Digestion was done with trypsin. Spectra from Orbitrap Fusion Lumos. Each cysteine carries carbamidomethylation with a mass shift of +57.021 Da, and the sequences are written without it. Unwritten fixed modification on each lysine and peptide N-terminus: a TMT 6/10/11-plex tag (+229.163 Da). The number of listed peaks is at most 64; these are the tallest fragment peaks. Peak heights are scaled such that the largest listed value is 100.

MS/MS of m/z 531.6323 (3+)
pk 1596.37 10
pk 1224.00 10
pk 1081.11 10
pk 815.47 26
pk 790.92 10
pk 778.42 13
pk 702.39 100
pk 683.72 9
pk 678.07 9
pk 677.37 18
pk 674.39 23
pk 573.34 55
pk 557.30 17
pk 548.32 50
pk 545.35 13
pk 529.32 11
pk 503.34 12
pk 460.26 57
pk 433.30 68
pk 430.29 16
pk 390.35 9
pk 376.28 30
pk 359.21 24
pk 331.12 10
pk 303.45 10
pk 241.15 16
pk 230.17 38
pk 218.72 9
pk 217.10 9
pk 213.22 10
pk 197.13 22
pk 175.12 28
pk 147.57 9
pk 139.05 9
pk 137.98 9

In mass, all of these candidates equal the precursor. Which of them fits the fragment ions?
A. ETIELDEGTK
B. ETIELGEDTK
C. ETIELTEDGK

C, sequence ETIELTEDGK. Counting the matched b and y ions gives 7 for A, 7 for B and 10 for C.

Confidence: 99%
Annotated peaks: 702.39 = b4+, 433.30 = y2+, 460.26 = b2+, 573.34 = b3+, 548.32 = y3+, 230.17 = whole tag, 376.28 = y1+, 815.47 = b5+, 359.21 = b1+, 674.39 = a4+, 677.37 = y4+, 778.42 = y5+, 545.35 = a3+